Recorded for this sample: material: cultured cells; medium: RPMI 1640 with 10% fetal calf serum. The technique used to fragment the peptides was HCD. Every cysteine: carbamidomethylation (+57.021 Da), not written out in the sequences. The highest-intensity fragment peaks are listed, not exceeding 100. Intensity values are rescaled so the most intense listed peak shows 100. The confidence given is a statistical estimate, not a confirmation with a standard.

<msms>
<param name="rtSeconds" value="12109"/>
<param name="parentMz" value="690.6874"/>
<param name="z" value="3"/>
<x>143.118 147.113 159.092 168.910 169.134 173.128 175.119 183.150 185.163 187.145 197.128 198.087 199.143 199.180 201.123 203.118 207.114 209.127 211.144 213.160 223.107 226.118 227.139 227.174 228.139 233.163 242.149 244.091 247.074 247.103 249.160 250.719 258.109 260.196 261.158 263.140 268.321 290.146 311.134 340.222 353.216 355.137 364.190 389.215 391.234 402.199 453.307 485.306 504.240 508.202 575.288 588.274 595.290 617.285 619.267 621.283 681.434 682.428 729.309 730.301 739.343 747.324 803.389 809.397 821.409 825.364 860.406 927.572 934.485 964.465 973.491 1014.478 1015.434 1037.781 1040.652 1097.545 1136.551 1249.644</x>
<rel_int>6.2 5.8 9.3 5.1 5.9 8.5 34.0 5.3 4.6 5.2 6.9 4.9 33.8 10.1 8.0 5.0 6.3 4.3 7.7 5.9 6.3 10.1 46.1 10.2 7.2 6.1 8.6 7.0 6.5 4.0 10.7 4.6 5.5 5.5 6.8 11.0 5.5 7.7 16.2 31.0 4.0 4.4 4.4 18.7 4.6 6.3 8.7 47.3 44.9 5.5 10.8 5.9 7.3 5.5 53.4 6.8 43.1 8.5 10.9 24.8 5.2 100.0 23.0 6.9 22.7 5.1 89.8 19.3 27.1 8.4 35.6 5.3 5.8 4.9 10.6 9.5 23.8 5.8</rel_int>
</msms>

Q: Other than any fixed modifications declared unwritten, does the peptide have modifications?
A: No reportable modification.

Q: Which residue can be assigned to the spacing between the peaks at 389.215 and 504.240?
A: Gap 115.025: aspartate (D), residue mass 115.027.

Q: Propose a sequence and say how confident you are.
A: YSQELSLLYLLQDDVDR
Assignment confidence: 0.99

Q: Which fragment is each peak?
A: 173.128 int(LS-CO); 175.119 y1+; 199.180 int(LL-CO); 201.123 int(LS); 223.107 a2+; 227.174 int(LL); 242.149 int(LQ); 244.091 int(QD); 258.109 int(QE); 290.146 y2+; 389.215 y3+; 504.240 y4+; 508.202 b4+; 619.267 y5+; 621.283 b5+; 729.309 y6-H2O+; 730.301 y6-NH3+; 747.324 y6+; 803.389 b7-H2O+; 821.409 b7+; 860.406 y7+; 934.485 b8+; 973.491 y8+; 1097.545 b9+; 1136.551 y9+; 1249.644 y10+

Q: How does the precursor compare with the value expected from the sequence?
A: Using the theoretical m/z of 690.6845, one obtains an error of +4.2 ppm.

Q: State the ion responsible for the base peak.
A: The ion observed at m/z 747.324 is y6+. It represents the last 6 residues (QDDVDR), charge 1+.

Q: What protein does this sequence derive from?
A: DNA-dependent protein kinase catalytic subunit (PRKDC, P78527), residues 3082 to 3098.

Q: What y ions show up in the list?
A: y1, y2, y3, y4, y5, y6, y7, y8, y9 and y10.